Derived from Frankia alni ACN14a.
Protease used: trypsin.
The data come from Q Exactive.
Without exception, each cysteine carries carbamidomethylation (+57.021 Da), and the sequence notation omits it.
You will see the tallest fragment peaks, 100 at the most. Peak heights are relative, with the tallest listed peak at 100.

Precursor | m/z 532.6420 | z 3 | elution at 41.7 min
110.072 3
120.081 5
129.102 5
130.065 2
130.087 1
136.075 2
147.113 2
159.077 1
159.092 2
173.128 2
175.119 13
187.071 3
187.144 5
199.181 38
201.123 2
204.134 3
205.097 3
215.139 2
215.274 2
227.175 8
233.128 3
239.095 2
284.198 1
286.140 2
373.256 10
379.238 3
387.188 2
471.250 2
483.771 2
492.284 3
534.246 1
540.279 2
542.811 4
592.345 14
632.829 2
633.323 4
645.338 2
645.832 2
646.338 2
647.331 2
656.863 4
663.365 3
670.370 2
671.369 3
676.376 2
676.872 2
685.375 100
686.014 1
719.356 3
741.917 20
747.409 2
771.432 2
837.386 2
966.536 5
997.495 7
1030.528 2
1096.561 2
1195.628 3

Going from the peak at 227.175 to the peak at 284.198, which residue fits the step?
The gap comes to 57.023. The residue that fits is glycine (G), residue mass 57.021.

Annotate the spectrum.
159.08 -> internal GE-CO, 173.13 -> internal VT-CO, 175.12 -> y(1), 187.07 -> internal GE, 199.18 -> a(2), 201.12 -> internal VT, 227.18 -> b(2), 284.20 -> b(3), 286.14 -> internal GEV, 373.26 -> y(3), 379.24 -> y(6)^2, 387.19 -> internal GEVT, 483.77 -> y(8)-NH3^2, 492.28 -> y(8)^2, 542.81 -> y(9)^2, 592.35 -> y(10)^2, 656.86 -> y(11)^2, 676.38 -> y(12)-H2O^2, 676.87 -> y(12)-H2O^2+i, 685.38 -> y(12)^2, 741.92 -> y(13)^2, 966.54 -> y(8)-NH3

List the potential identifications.
IIGEVTPERLDVVR 99%

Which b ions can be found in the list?
b2 and b3.

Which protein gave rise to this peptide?
GMP synthase [glutamine-hydrolyzing] (guaA, Q0RRK6), residues 448 to 461.

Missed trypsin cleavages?
1, namely after R9.

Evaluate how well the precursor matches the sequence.
The error is -0.1 ppm relative to the theoretical m/z of 532.6420.